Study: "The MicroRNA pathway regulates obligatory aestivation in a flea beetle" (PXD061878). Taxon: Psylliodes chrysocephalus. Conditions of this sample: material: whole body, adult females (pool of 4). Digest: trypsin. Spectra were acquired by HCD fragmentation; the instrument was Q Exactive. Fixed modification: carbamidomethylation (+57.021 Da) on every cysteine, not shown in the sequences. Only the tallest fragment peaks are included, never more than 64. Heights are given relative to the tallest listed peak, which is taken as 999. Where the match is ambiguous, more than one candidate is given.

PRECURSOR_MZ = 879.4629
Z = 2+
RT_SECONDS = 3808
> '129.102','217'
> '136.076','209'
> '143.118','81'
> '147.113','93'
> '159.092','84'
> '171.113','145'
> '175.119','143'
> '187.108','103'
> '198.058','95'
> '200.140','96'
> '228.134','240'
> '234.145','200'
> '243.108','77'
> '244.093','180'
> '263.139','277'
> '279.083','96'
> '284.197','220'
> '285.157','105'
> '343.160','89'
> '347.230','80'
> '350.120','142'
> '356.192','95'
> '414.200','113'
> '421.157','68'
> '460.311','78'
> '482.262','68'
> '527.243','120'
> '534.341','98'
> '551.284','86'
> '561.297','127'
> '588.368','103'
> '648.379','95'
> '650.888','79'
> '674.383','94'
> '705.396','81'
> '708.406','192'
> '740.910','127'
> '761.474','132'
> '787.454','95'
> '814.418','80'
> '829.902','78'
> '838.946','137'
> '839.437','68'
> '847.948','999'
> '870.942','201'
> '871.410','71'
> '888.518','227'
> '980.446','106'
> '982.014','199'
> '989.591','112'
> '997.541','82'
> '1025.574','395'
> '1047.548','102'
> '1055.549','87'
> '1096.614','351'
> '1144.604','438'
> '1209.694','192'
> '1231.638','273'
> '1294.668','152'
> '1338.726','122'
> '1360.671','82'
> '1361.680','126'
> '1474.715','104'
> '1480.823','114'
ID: IGINESPDNMVQLLSK
Match probability: 99%
Monoisotopic mass: 1756.9029 Da | Precursor mass error: +4.7 ppm | Bonds covered: 11 of 15 | Protein match: Phenylalanine--tRNA ligase beta subunit (PSYICH_LOCUS367, A0A9P0CI58) | Location: 321-336 | Protein's organism: Psylliodes chrysocephalus | Order not fixed by the main ion series: I1-G2, D8-V11
Fragment matches: 129.102 (y1-H2O), 143.118 (a2), 147.113 (y1), 171.113 (b2), 234.145 (y2), 284.197 (b3), 285.157 (internal GIN), 347.230 (y3), 414.200 (internal GINE), 460.311 (y4), 588.368 (y5), 870.942 (parent-NH3++), 1047.548 (y9), 1144.604 (y10), 1231.638 (y11), 1360.671 (y12), 1361.680 (y12 isotope), 1474.715 (y13)
Likely also present: M(ox)MAAELAHTLLSLGER (2+, m/z 879.94): 175.119 (y1), 279.083 (b2), 350.120 (b3), 421.157 (b4), 561.297 (y5), 674.383 (y6), 888.518 (y8), 1025.574 (y9), 1096.614 (y10), 1209.694 (y11)